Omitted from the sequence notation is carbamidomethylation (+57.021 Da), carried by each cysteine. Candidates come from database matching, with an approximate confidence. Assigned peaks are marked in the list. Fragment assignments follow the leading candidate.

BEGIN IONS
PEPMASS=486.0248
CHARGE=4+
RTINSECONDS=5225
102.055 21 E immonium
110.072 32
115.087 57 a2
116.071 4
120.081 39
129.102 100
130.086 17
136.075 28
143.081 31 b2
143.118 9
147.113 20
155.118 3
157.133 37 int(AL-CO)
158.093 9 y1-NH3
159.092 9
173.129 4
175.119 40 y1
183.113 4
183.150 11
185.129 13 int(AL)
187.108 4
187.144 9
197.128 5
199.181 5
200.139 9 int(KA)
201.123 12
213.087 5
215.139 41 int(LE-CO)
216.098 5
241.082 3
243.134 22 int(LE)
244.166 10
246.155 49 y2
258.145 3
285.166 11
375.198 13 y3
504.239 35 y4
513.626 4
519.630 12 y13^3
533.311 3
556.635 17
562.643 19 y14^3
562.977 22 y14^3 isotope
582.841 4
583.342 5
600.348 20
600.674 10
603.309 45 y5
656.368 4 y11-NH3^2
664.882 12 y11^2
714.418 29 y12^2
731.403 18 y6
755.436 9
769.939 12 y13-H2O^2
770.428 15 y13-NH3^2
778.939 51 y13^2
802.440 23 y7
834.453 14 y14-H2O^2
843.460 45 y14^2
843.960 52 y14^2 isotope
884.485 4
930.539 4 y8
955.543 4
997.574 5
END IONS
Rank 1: AALEEVERLKAKVEEAR
ID confidence: very strong
Runners-up: nothing close
PTMs: none; Elemental formula: C83H145N25O28; Cleavages seen: 13 of 16; Observed mass: 1940.070 Da

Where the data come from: The sample was prepared from Homo sapiens. Sample conditions: material: primary fibroblasts; treatment: untreated control; extract: nuclear protein fraction; method: LC-MS/MS Q Exactive, data-dependent, label-free. enzyme=trypsin. Precursors were fragmented using HCD.